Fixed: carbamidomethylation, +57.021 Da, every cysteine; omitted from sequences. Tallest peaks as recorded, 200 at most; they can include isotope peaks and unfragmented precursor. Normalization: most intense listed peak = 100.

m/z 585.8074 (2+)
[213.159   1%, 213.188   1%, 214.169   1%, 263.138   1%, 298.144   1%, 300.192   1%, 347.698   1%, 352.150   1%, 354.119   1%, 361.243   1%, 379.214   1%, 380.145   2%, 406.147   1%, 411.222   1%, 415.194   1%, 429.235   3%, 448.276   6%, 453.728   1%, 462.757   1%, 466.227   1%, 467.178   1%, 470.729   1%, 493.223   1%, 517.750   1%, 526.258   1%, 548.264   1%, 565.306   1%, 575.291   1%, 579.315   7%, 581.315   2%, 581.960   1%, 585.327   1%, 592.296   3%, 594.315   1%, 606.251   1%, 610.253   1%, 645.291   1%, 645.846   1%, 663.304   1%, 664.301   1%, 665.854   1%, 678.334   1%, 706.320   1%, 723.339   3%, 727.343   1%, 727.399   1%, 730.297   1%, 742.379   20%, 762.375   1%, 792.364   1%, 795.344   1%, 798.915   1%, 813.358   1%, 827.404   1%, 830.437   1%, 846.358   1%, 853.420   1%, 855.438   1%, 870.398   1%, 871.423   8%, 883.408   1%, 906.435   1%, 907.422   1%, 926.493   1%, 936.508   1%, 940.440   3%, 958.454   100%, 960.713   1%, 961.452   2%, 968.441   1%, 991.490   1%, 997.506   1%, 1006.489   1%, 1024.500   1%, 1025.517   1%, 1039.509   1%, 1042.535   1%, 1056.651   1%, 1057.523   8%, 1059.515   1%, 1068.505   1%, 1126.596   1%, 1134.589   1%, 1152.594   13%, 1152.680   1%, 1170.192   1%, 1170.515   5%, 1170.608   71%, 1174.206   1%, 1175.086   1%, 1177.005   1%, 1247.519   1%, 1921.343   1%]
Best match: LVSEYMSK(+86.04)K (high, 90%)
Theoretical neutral mass: 1169.6002 Da
Mass error: +0.0 ppm
Bonds covered: 8 of 8
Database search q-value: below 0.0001
Species: Mus musculus
Measured neutral mass: 1169.600 Da
Order not shown by the fragments: none
Fragment assignments: 361.243 is y2; 448.276 is y3; 579.315 is y4; 742.379 is y5; 871.423 is y6; 958.454 is y7; 1057.523 is y8; 213.159 is b2; 300.192 is b3; 429.235 is b4; 592.296 is b5; 723.339 is b6; 1024.500 is b8; 853.420 is y6-H2O; 940.440 is y7-H2O; 470.729 is y7-H2O^2+; 1039.509 is y8-H2O; 411.222 is b4-H2O; 792.364 is b7-H2O; 1006.489 is b8-H2O; 1170.608 is p; 380.145 is internal SEY

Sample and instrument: Organism: Mus musculus. Experimental condition: material: kidney. Enzyme: trypsin. Mass spectrometer: timsTOF Pro. The peak lists were processed by MaxQuant, which moves fragments of known charge to their 1+ m/z.